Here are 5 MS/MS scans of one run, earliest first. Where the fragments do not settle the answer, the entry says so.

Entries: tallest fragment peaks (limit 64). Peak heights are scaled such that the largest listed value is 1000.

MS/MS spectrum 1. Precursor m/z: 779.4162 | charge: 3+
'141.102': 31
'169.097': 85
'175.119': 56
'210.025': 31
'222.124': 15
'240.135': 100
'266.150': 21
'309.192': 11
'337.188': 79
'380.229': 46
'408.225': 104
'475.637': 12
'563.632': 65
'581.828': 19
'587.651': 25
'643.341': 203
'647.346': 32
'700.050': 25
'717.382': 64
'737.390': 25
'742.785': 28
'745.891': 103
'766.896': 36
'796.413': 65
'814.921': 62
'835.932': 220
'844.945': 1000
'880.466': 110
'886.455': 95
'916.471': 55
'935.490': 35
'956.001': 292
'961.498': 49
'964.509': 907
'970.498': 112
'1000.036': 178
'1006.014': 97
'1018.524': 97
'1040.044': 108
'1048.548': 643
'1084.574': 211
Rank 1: APAPAPAAPTGPSSPTPGPRPERR at M+1
Certainty: 0.90
Chemical formula: C101H163N33O31 | Share of listed intensity explained: 78%
Peak assignments: 141.102 = a2+ | 169.097 = b2+ | 175.119 = y1+ | 222.124 = b3-H2O+ | 240.135 = b3+ | 266.150 = internal PAP | 309.192 = a4+ | 337.188 = b4+ | 380.229 = a5+ | 408.225 = b5+ | 581.828 = y10++ | 647.346 = b8+ | 717.382 = y13++ | 737.390 = y14-NH3++ | 745.891 = y14++ | 796.413 = y15++ | 835.932 = y16-H2O++ | 844.945 = y16++ | 880.466 = y17++ | 956.001 = y19-NH3++ | 964.509 = y19++ | 1000.036 = y20++ | 1040.044 = y21-NH3++ | 1048.548 = y21++

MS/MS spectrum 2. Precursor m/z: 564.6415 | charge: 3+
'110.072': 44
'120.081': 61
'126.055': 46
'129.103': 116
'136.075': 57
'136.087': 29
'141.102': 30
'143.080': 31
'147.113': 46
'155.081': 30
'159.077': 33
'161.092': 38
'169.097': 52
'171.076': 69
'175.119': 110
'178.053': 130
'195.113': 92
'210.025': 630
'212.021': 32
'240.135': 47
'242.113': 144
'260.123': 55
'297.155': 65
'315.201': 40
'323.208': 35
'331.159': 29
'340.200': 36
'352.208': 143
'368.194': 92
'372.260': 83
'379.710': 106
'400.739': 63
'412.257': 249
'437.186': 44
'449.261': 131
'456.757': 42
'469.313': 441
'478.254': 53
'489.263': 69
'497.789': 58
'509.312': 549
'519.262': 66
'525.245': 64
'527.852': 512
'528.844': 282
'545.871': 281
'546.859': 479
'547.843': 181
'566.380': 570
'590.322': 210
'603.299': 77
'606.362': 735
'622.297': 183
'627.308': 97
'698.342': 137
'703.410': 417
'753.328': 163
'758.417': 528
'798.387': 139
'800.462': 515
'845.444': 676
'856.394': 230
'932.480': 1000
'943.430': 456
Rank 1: STAAPAAGAPPPPPPPPAK
Certainty: 0.99
Chemical formula: C78H122N20O22 | Share of listed intensity explained: 31%
Peak assignments: 129.103 = y1-H2O+ | 147.113 = y1+ | 161.092 = a2+ | 171.076 = b2-H2O+ | 240.135 = internal AAP | 242.113 = b3-H2O+ | 260.123 = b3+ | 297.155 = internal PAAG | 315.201 = y3+ | 331.159 = b4+ | 352.208 = y7++ | 368.194 = internal PAAGA | 400.739 = y8++ | 412.257 = y4+ | 449.261 = y9++ | 497.789 = y10++ | 509.312 = y5+ | 606.362 = y6+ | 627.308 = b8+ | 698.342 = b9+ | 703.410 = y7+ | 800.462 = y8+

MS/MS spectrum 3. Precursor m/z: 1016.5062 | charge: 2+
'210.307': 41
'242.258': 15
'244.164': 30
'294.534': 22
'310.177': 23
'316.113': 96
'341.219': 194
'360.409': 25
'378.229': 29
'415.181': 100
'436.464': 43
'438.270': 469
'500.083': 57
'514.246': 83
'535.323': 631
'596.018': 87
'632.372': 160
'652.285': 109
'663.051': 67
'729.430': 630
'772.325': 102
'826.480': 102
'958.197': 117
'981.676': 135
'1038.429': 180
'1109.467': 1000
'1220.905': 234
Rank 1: DAEVVEEEHAPPPPPPPPK
Certainty: 0.99
Chemical formula: C92H138N22O30 | Share of listed intensity explained: 81%
Peak assignments: 244.164 = y2+ | 316.113 = b3+ | 341.219 = y3+ | 415.181 = b4+ | 438.270 = y4+ | 514.246 = b5+ | 535.323 = y5+ | 632.372 = y6+ | 652.285 = b12++ | 729.430 = y7+ | 772.325 = b7+ | 826.480 = y8+ | 1038.429 = b9+ | 1109.467 = b10+

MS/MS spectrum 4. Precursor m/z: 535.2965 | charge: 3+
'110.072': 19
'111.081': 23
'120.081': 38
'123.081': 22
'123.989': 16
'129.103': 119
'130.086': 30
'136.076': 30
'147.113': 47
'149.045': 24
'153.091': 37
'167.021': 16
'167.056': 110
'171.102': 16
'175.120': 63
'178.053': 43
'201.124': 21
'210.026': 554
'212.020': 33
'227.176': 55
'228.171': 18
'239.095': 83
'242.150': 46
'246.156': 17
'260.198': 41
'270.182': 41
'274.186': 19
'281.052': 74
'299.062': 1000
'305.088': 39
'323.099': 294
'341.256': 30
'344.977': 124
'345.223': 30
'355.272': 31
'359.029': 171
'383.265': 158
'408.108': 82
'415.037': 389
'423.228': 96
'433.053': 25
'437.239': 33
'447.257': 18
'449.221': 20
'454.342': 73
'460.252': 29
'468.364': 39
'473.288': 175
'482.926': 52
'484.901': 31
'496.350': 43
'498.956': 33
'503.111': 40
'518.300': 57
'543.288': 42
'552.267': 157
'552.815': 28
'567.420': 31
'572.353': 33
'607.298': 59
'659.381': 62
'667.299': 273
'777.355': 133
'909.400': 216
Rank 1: VKLLIQNQDEM[Dioxidation]IK
Certainty: 0.90
Chemical formula: C69H122N18O23S | Share of listed intensity explained: 22%
Peak assignments: 129.103 = y1-H2O+ | 130.086 = y1-NH3+ | 147.113 = y1+ | 228.171 = b2+ | 260.198 = y2+ | 341.256 = b3+ | 355.272 = internal KLL | 408.108 = internal DEM[Dioxidation] | 423.228 = y3+ | 454.342 = b4+ | 518.300 = b9-NH3++ | 552.267 = y4+ | 567.420 = b5+ | 667.299 = y5+ | 909.400 = y7+

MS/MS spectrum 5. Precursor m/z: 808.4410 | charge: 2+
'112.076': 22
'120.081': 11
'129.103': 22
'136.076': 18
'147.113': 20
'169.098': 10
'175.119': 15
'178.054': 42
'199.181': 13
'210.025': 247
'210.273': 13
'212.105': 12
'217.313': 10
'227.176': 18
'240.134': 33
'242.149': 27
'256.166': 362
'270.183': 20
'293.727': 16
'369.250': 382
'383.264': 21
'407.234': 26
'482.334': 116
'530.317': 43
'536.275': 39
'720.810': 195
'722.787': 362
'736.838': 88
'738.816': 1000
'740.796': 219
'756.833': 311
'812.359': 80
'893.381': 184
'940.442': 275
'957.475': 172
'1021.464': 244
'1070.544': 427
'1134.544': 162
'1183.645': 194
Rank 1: [Formyl]-VKLLIQNQDEM[Oxidation]IK
Certainty: 0.55
Other contenders: VK[Formyl]LLIQNQDEM[Oxidation]IK - 0.35
Same sequence; the site is what is uncertain.
Peak assignments under the best match: 129.103 = y1-H2O+ | 147.113 = y1+ | 256.166 = b2+ | 369.250 = b3+ | 407.234 = y3+ | 482.334 = b4+ | 536.275 = y4+ | 1021.464 = y8+ | 1070.544 = y9-CH4SO+ | 1134.544 = y9+

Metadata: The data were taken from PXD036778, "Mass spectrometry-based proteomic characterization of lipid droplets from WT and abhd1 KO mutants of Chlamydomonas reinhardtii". Sampled organism(s): Chlamydomonas reinhardtii. The sample: material: isolated lipid droplets; treatment: nitrogen starvation; genotype: wild type. For digestion, trypsin was used. The mass spectrometer was Q Exactive HF.